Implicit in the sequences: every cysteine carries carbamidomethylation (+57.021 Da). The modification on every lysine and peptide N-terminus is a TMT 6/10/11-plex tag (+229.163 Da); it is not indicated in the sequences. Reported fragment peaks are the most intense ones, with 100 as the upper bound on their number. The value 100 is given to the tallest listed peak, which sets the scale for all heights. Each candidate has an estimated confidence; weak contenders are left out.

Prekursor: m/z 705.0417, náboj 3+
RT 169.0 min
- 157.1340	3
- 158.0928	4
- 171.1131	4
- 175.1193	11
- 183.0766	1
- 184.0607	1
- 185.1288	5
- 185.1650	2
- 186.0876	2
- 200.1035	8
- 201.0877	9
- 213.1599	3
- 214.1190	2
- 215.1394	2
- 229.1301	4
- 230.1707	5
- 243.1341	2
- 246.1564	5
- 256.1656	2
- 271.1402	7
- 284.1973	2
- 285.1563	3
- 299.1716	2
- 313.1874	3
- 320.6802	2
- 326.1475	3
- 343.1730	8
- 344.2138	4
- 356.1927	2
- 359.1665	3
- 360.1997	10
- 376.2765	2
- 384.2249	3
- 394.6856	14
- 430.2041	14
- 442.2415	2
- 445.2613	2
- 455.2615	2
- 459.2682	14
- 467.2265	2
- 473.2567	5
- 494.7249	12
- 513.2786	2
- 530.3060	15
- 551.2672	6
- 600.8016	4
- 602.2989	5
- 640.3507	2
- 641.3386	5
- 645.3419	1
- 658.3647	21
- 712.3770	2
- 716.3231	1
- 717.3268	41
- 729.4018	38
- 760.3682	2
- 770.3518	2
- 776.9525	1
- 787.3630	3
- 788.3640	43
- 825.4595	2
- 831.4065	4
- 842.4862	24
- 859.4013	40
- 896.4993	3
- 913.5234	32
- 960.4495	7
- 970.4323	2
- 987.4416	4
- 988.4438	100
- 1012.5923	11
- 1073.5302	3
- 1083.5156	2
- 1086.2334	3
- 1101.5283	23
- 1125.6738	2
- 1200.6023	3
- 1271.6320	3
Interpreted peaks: 175.1193 y1, 246.1564 y2, 360.1997 y3, 459.2682 y4, 530.3060 y5, 658.3647 y6, 729.4018 y7, 842.4862 y8, 913.5234 y9, 1012.5923 y10, 1125.6738 y11, 344.2138 b1, 473.2567 b2, 602.2989 b3, 717.3268 b4, 788.3640 b5, 859.4013 b6, 988.4438 b7, 1101.5283 b8, 1200.6023 b9, 1271.6320 b10, 158.0928 y1-17, 229.1301 y2-17, 343.1730 y3-17, 442.2415 y4-17, 513.2786 y5-17, 641.3386 y6-17, 712.3770 y7-17, 825.4595 y8-17, 896.4993 y9-17, 770.3518 b5-18, 970.4323 b7-18, 1083.5156 b8-18, 445.2613 a2, 760.3682 a5, 831.4065 a6, 960.4495 a7, 1073.5302 a8, 157.1340 int AL-28, 171.1131 int VA, 183.0766 int AE-18, 185.1288 int AL, 185.1650 int LV-28, 186.0876 int NA, 200.1035 int AQ, 201.0877 int AE, 213.1599 int LV, 214.1190 int VN, 215.1394 int EL-28, 243.1341 int EL, 256.1656 int ALA, 271.1402 int AQA, 284.1973 int LVA, 285.1563 int AVN, 299.1716 int QAV, 313.1874 int LAQ, 356.1927 int AVNA, 384.2249 int ALAQ, 230.1707 whole tag
Candidates, best first: {"NEEDAAELVALAQAVNAR": "very strong"}
PTMs: only the fixed ones
Chemical formula: C86[13C]4H150N25[15N]O32
Mass error: +0.9 ppm
Share of listed intensity explained: 88%
Bonds covered: 17 of 17
Protein match: Ubiquitin-like modifier-activating enzyme 1 (UBA1, P22314)
Taxon: Homo sapiens

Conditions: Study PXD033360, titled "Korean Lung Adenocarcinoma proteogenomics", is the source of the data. The origin of the sample is Homo sapiens. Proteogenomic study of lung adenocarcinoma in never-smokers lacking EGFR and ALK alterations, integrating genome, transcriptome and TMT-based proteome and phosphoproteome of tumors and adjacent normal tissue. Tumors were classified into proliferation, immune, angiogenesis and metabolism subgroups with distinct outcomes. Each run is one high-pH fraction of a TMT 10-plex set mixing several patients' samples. Sample conditions: material: lung tissue; clinical group: never-smoker lung adenocarcinoma without EGFR or ALK alteration; extract: tryptic peptides, high-pH reversed-phase fraction, global proteome; fraction: 1. Proteins were subjected to digestion with trypsin. Mass spectrometer Q Exactive, fragmentation HCD.